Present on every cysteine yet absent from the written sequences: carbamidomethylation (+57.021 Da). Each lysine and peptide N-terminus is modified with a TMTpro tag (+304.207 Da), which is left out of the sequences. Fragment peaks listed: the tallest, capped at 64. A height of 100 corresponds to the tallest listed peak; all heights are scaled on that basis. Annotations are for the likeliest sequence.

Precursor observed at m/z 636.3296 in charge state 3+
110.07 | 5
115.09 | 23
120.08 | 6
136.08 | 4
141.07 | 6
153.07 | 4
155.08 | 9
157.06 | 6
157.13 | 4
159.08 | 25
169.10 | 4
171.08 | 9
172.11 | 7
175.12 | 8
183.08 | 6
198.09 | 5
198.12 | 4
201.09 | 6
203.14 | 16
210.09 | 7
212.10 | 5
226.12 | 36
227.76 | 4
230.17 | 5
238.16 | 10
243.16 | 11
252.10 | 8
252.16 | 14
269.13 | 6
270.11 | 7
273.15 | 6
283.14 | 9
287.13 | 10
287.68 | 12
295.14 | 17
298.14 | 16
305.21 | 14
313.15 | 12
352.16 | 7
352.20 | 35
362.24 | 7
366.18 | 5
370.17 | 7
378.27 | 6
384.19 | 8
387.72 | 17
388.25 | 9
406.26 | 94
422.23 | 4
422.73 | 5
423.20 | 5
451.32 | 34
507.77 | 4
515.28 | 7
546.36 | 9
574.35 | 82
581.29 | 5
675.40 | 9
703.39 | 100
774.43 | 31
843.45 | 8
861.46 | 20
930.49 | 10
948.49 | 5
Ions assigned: y2 +AL at 203.14 | y5 +PQS at 515.28 | b1 +T at 406.26 | b3 +PA at 574.35 | b4 +E at 703.39 | b5 +A at 774.43 | b6 +S at 861.46 | b7 +S at 948.49 | b6-H2O at 843.45 | b7-H2O at 930.49 | a1 at 378.27 | a3 at 546.36 | a4 at 675.40 | internal AS-H2O at 141.07 | internal GP at 155.08 | internal AS at 159.08 | internal PA at 169.10 | internal AE-H2O at 183.08 | internal PQ-CO at 198.12 | internal AE at 201.09 | internal PQ at 226.12 | internal TGQ-H2O at 269.13 | internal GPQ at 283.14 | internal TGQ at 287.13 | internal PQS-H2O at 295.14 | internal PAE at 298.14 | internal PQS at 313.15 | internal GPQS at 370.17 | internal QTGP at 384.19 | cleaved tag at 305.21
Sequence: TPAEASSTGQTGPQSAL (very high)
Calculated mass: 1905.9604 Da | Mass error: +3.4 ppm | Backbone bonds with an ion: 8 of 16 | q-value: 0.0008 | Taxon: Homo sapiens

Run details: Sample organism: Homo sapiens. Sample conditions: material: cells. Proteins were subjected to digestion with trypsin. Ion dissociation was performed by HCD.